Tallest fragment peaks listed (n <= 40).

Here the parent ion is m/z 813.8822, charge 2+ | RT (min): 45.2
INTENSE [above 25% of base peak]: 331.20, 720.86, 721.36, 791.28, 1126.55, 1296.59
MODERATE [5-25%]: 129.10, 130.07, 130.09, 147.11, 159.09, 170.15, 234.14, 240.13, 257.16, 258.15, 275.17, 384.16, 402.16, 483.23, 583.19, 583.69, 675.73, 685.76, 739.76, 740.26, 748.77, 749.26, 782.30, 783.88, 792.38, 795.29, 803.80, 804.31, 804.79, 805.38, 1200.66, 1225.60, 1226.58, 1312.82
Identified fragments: y1 147.11, y2 234.14, y3 331.20, y11 1126.55, y12 1225.60, y15^2+ 720.86, b5 402.16, b14 1296.59, y1-H2O 129.10, y1-NH3 130.09, b5-H2O 384.16, b6-H2O 483.23, parent-NH3^2+ 805.38, int(SAV-H2O) 240.13, int(SAV) 258.15, y15^2+ iso1 721.36
Sequences that fit:
#1 ADGSAVNAGVETTTPSK and a sodium ion in place of a proton (+21.982 Da), position not fixed by the fragments: uncertain
Precursor neutral mass: 1625.750 Da

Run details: Organism: Macaca mulatta. Pharmacoproteomics of rhesus macaque cerebrospinal fluid after a single oral dose of the BACE inhibitor MBI-4 or vehicle, to find in vivo BACE1 substrates. CSF was sampled before dosing and at 12 and 24 h after dosing, with three animals per dose level. Conditions of this sample: material: cerebrospinal fluid. Proteins were subjected to digestion with trypsin. Fragmentation: HCD; instrument: Q Exactive.